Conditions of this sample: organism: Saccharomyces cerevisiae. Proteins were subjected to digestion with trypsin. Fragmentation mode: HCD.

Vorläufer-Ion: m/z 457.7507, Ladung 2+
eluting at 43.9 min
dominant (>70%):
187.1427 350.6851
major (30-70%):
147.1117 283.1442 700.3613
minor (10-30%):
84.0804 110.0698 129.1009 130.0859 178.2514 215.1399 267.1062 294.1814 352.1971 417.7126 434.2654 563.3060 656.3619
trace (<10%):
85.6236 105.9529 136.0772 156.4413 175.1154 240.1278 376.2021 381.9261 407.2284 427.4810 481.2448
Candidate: TLHELSSK
Assignment confidence: 99%
Formula: C39H67N11O14
Calculated mass: 913.4869 Da
Mass error: -0.1 ppm
Explained intensity: 67%
Backbone bonds with an ion: 5 of 7
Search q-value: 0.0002
Measured neutral mass: 913.487 Da
Marked peaks:
y1 147.1117
y4 434.2654
y5 563.3060
y6 700.3613
y6++ 350.6851
y7++ 407.2284
b2 215.1399
b3 352.1971
b4 481.2448
y1-NH3 130.0859
a2 187.1427
imm K-NH3 84.0804
imm H 110.0698